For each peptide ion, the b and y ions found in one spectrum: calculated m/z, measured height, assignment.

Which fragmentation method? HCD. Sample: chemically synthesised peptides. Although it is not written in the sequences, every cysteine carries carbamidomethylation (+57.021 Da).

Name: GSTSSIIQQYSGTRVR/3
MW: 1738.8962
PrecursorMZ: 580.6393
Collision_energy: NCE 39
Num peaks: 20
145.061 10 b2
175.119 33 y1
274.187 6 y2
294.682 1 y5++
338.198 4 y6++
419.730 9 y7++
430.288 1 y3
483.759 22 y8++
547.789 64 y9++
588.358 4 y5
604.331 100 y10++
660.873 46 y11++
675.390 11 y6
704.389 66 y12++
747.905 56 y13++
798.429 16 y14++
838.453 10 y7
966.512 8 y8
1094.570 8 y9
1207.654 2 y10

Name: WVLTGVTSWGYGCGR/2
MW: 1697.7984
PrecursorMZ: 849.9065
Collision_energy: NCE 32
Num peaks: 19
175.119 6 y1
232.140 4 y2
286.155 71 b2
392.171 4 y3
399.239 7 b3
449.193 17 y4
500.287 4 b4
557.308 5 b5
612.256 10 y5
656.377 4 b6
669.277 44 y6
855.357 31 y7
942.389 44 y8
1043.436 100 y9
1142.505 21 y10
1199.526 76 y11
1300.574 85 y12
1413.658 83 y13
1512.726 7 y14

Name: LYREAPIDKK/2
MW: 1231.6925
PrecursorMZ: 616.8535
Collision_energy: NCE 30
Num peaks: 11
147.113 18 y1
275.208 57 y2
365.698 6 b6++
390.235 3 y3
479.753 4 b8++
543.801 5 b9++
600.372 5 y5
633.336 12 b5
843.472 27 b7
958.499 100 b8
1086.594 22 b9

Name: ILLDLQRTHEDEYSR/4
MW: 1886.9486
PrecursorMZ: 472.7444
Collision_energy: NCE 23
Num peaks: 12
227.175 8 b2
478.564 5 y11+++
516.906 5 y12+++
554.257 1 y4
554.601 100 y13+++
592.295 54 y14+++
660.800 2 y10++
669.284 1 y5
717.342 3 y11++
774.856 8 y12++
798.326 1 y6
831.398 1 y13++

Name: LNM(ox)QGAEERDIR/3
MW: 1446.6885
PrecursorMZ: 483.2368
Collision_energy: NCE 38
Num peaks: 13
175.119 13 y1
228.134 6 b2
280.169 3 y4++
288.203 100 y2
344.690 10 y5++
375.170 2 b3
403.230 2 y3
409.212 2 y6++
444.730 2 y7++
473.241 15 y8++
537.270 8 y9++
610.788 3 y10++
667.810 3 y11++

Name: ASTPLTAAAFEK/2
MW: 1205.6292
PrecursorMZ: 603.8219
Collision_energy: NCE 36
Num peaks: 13
147.113 20 y1
159.076 6 b2
276.155 15 y2
423.224 26 y3
474.263 20 y9++
494.261 26 y4
524.787 2 y10++
565.298 27 y5
636.335 32 y6
737.383 100 y7
850.467 38 y8
947.520 44 y9
1048.567 2 y10